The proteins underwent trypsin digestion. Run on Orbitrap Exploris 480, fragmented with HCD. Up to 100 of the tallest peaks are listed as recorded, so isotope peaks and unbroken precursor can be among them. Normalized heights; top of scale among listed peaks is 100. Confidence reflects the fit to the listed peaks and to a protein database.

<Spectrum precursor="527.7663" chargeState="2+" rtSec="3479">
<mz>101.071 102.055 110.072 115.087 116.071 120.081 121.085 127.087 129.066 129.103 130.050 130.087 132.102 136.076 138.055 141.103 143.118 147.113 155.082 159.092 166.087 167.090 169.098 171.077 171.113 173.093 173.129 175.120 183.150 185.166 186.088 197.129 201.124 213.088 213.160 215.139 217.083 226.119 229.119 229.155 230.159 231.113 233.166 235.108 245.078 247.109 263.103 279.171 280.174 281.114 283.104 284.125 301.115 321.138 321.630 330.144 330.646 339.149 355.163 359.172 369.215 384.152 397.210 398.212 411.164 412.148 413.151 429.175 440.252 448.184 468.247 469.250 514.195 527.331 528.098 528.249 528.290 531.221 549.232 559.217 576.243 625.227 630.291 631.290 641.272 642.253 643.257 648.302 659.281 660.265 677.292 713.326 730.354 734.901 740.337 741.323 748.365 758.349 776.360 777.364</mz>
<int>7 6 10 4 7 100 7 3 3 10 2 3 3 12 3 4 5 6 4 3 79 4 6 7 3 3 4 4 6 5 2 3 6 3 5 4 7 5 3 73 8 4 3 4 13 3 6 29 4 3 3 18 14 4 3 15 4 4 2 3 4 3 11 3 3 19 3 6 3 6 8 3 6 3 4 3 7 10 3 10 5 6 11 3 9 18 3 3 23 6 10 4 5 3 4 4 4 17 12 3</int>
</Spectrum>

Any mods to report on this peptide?
No, none.

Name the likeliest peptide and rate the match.
QDGQFTVLF
Certainty: firm, 99%
Also possible: none close

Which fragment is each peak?
101.07 = a1+ | 120.08 = F immonium | 121.09 = F immonium M+1 | 166.09 = y1+ | 167.09 = y1+ M+1 | 173.13 = TV-CO internal | 185.17 = VL-CO internal | 186.09 = GQ internal | 201.12 = TV internal | 213.16 = VL internal | 279.17 = y2+ | 280.17 = y2+ M+1 | 283.10 = b3-H2O+ | 301.12 = b3+ | 411.16 = b4-H2O+ | 412.15 = b4-NH3+ | 413.15 = b4-NH3+ M+1 | 429.18 = b4+ | 448.18 = DGQF internal | 559.22 = b5-NH3+ | 576.24 = b5+ | 659.28 = b6-H2O+ | 660.27 = b6-NH3+ | 677.29 = b6+ | 748.37 = a7+ | 758.35 = b7-H2O+ | 776.36 = b7+ | 777.36 = b7+ M+1